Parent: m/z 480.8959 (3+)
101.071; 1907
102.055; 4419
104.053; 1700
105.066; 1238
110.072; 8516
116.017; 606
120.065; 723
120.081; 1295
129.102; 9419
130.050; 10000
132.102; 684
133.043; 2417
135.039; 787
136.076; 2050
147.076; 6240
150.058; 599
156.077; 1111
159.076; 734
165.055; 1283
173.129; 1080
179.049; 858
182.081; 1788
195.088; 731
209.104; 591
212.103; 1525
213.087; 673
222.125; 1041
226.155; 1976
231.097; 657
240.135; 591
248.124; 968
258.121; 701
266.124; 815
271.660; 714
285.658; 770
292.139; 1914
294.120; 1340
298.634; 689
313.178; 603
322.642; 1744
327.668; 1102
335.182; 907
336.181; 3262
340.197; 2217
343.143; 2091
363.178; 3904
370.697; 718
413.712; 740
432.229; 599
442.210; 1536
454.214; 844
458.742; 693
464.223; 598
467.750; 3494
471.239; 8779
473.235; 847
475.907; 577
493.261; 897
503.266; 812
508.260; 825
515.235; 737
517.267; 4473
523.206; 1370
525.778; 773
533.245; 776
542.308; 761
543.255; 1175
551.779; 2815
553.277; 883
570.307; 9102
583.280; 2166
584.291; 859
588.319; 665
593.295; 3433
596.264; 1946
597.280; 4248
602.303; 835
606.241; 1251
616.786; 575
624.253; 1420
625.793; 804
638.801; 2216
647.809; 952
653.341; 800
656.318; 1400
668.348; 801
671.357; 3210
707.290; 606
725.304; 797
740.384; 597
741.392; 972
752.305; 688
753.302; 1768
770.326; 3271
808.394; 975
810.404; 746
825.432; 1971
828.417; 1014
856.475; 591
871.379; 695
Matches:
- KPNMVTPGHAC(cam)TQ: 0.99
Molecular formula: C59H97N19O19S2 | Mass error: +0.6 ppm | Bonds covered: 9 of 12 | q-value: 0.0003 | Protein: Fructose-bisphosphate aldolase A (ALDOA, P04075) | Neutral mass: 1439.666 Da | Peptide ends: one end was not made by the enzyme
Identified fragments:
101.071,immonium Q
104.053,immonium M
105.066,b(2)-NH3(2+)
110.072,immonium H
130.050,y(1)-NH3
133.043,immonium C(cam)
147.076,y(1)
195.088,internal GH
209.104,internal HA
212.103,internal PN
226.155,b(2)
231.097,y(2)-NH3
248.124,y(2)
266.124,internal GHA
285.658,b(5)(2+)
292.139,internal PGH
327.668,b(6)-NH3(2+)
336.181,b(6)(2+)
340.197,b(3)
343.143,internal PNM
363.178,internal PGHA
442.210,internal PNMV
454.214,b(4)-NH3
471.239,b(4)
473.235,b(9)-NH3(2+)
508.260,b(10)-H2O(2+)
517.267,b(10)(2+)
523.206,internal PGHAC(cam)
553.277,b(5)-NH3
570.307,b(5)
597.280,b(11)(2+)
624.253,internal PGHAC(cam)T
638.801,b(12)-H2O(2+)
647.809,b(12)(2+)
653.341,b(6)-H2O
671.357,b(6)
752.305,y(7)-H2O
753.302,y(7)-NH3
770.326,y(7)
808.394,b(8)-NH3
825.432,b(8)
871.379,y(8)

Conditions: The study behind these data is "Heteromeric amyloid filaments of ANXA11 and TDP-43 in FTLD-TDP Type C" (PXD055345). The material is from Homo sapiens. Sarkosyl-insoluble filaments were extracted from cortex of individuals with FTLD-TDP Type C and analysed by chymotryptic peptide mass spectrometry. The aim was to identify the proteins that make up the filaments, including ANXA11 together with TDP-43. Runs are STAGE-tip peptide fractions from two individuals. Experimental condition: material: prefrontal cortex, sarkosyl-insoluble filament extract; clinical group: FTLD-TDP type C; extract: sarkosyl-insoluble, chymotrypsin digest; fraction: 2. The proteins underwent chymotrypsin digestion. Data were collected with HCD fragmentation on Q Exactive Plus.